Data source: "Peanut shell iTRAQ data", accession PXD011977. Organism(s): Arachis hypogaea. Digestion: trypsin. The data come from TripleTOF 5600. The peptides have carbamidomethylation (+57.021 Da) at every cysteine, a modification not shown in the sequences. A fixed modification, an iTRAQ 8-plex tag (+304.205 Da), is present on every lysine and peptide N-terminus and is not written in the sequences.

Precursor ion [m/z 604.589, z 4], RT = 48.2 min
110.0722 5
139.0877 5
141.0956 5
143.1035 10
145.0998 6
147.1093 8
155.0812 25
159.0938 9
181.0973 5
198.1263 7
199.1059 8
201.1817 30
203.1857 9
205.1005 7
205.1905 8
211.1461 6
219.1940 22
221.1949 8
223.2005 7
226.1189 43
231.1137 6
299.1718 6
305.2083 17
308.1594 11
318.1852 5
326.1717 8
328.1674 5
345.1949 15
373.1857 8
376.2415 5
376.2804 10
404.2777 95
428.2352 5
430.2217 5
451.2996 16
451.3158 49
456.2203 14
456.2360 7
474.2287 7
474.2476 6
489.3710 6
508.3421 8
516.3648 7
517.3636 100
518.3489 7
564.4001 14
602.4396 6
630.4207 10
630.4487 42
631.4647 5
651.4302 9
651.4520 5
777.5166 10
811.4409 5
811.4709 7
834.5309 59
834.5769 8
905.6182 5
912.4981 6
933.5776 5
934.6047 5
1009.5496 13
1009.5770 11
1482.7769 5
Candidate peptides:
- VIIFGVPGAFTPTCSLK - 99%
Theoretical neutral mass: 2414.3857 Da
Share of listed intensity explained: 58%
Precursor neutral mass: 2414.327 Da
Order not fixed by the main ion series: P7-T11
Peak identities: 155.0812 is internal-PG; 181.0973 is internal-TP-H2O; 199.1059 is internal-TP; 226.1189 is internal-PGA; 373.1857 is internal-PGAF; 376.2804 is a1; 404.2777 is b1; 451.3158 is y1; 489.3710 is a2; 517.3636 is b2; 564.4001 is y2; 630.4487 is b3; 651.4302 is y3; 777.5166 is b4; 811.4409 is y13-NH3++; 811.4709 is y4; 834.5309 is b5; 912.4981 is y5; 1009.5770 is y6; 1482.7769 is y11